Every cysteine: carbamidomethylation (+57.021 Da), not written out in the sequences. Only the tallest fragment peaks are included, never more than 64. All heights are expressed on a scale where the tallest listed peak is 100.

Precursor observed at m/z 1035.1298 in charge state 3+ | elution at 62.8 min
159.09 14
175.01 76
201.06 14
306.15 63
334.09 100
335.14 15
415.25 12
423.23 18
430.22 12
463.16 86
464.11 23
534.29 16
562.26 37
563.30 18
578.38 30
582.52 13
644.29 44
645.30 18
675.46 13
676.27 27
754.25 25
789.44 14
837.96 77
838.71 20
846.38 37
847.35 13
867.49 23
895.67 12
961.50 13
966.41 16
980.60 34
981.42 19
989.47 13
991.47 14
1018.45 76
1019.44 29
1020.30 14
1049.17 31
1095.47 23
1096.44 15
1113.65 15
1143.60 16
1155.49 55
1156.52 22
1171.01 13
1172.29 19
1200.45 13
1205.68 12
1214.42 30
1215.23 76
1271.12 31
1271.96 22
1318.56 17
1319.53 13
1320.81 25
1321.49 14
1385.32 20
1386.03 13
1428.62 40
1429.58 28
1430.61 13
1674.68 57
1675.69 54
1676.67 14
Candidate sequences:
* FWEVISDEHGIDPTGTYHGDSDLQLDR selected as M+1 | 0.90
Molecular formula: C136H196N36O48
Calculated monoisotopic mass: 3101.4003 Da
Matched intensity: 75%
Backbone bonds with an ion: 20 of 26
From protein: Tubulin beta chain (TUBB, P07437)
Organism: Homo sapiens
Precursor neutral mass: 3102.368 Da (M+1 peak)
Order not shown by the fragments: F1-W2, T14-T16, L23-D26
Assignments: 334.09 (b2), 463.16 (b3), 837.96 (y15^2+), 175.01 (y1), 1018.45 (y9), 306.15 (a2), 1674.68 (y15), 1155.49 (y10), 1675.69 (y15 isotope), 644.29 (y5), 1428.62 (b12), 562.26 (b4), 846.38 (y7), 980.60 (y18^2+), 1271.12 (y23^2+), 1049.17 (y19^2+), 578.38 (y10^2+), 1214.42 (y22^2+), 1019.44 (y9 isotope), 1429.58 (b12 isotope), 754.25 (b13-18^2+), 1320.81 (y24^2+), 464.11 (b3 isotope), 1156.52 (y10 isotope), 1385.32 (y25^2+), 1172.29 (b21^2+), 563.30 (b4 isotope), 645.30 (y5 isotope), 1318.56 (y11), 1143.60 (b9), 1113.65 (y20^2+), 159.09 (imm W), 789.44 (y14^2+), 1200.45 (b10), 1319.53 (y11 isotope), 847.35 (y7 isotope), 961.50 (y8), 1171.01 (y21^2+), 1205.68 (y22-18^2+), 895.67 (y16^2+)

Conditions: Species sampled: Homo sapiens. Label-free proteomic profiling of healthy human skeletal muscle biopsies from two groups, to describe molecular differences in muscle under physiological conditions. The proteomes of the two groups were compared as part of a combined morphological, transcriptomic and proteomic study. Conditions of this sample: material: skeletal muscle biopsy; clinical group: healthy (no neuromuscular disorder); extract: whole tissue protein lysate, tryptic digest. The peptides come from proteins digested with trypsin. The mass spectrometer used was Orbitrap Fusion Lumos, with HCD as the fragmentation method. Fragment m/z values are accurate only to about 0.5.